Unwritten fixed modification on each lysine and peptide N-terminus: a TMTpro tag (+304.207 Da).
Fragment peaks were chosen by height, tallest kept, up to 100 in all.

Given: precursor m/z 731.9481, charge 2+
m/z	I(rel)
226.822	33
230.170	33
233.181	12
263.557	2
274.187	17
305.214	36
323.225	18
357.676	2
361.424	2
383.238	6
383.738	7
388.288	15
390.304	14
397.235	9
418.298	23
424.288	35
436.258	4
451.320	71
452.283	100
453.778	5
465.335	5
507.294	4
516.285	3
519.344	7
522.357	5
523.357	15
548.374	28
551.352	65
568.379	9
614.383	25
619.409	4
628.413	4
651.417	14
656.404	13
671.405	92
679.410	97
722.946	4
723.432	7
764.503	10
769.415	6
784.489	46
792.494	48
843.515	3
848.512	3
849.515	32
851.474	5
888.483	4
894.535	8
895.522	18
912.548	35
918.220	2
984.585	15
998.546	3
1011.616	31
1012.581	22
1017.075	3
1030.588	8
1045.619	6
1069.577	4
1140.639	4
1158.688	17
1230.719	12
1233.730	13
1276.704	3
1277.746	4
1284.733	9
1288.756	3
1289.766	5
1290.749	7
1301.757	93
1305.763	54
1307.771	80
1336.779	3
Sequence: FVQLGYK (99%)
Monoisotopic mass: 1461.8841 Da
Bonds covered: 6 of 6
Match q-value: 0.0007
Order not fixed by the main ion series: none
Fragment ions:
305.21,tag ion
424.29,a1
451.32,y1
452.28,b1
523.36,a2
551.35,b2
614.38,y2
651.42,a3
671.41,y3
679.41,b3
722.95,prec-H2O^2+
723.43,prec-NH3^2+
764.50,a4
784.49,y4
792.49,b4
849.52,b5
895.52,y5-NH3
912.55,y5
984.59,a6
1011.62,y6
1012.58,b6

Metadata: Proteolysis was carried out with trypsin. Note that the instrument was Orbitrap Fusion Lumos.